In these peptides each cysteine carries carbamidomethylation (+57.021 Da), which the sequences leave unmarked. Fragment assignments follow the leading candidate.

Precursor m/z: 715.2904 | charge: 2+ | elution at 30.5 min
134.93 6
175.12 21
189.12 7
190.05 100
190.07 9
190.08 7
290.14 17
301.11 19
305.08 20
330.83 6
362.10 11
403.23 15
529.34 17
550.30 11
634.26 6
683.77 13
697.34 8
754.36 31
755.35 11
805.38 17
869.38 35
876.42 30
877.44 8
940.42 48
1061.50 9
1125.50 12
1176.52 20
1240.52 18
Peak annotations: 175.12 y1, 190.05 b1, 290.14 y2, 301.11 int DGQ, 305.08 b2, 362.10 b3, 403.23 y3, 550.30 y4, 697.34 y5, 754.36 y6, 805.38 y7-CH4SO, 869.38 y7, 876.42 y8-CH4SO, 940.42 y8, 1061.50 y10-CH4SO, 1125.50 y10, 1176.52 y11-CH4SO, 1240.52 y11
Proposed peptides:
* [Acetyl]-M[Oxidation]DGQADGM[Oxidation]FIDR (prob. 99%)
PTMs: acetylation on the N-terminus, oxidation on M1 and oxidation on M8
Elemental formula: C57H88N16O23S2
Theoretical neutral mass: 1428.5650 Da
Precursor mass error: +0.9 ppm
Cleavages seen: 11 of 11
Protein match: DNA replication licensing factor MCM3 (mcm-3, Q9XVR7)
Position in protein: 1-12
Neutral mass: 1428.566 Da

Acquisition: Species sampled: Caenorhabditis elegans. Digestion was done with trypsin. Instrument: Orbitrap Exploris 480 (fragmentation by HCD).